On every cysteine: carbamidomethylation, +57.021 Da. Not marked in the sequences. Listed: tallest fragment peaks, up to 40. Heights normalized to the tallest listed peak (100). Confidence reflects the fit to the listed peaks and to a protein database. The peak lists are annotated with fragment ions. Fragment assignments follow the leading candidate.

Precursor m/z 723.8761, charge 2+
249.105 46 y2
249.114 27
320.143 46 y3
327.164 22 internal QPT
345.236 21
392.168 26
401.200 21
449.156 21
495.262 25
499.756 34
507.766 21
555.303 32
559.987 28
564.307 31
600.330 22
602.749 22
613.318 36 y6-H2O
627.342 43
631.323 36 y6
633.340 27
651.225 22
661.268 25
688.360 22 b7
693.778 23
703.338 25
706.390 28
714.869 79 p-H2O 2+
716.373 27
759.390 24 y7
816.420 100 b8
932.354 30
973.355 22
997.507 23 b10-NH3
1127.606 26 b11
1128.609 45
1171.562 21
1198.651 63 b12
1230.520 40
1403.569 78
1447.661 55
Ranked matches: {"IPSAVGYQPTLATE": "leaning, 80%"}
Measured neutral mass: 1445.738 Da

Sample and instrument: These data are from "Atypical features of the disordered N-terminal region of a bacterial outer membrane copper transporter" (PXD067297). The biological source of the sample is Caulobacter vibrioides NA1000. The sample: strain: NA1000; medium: PYE. The peptides come from proteins digested with trypsin. Spectrometer: timsTOF Pro.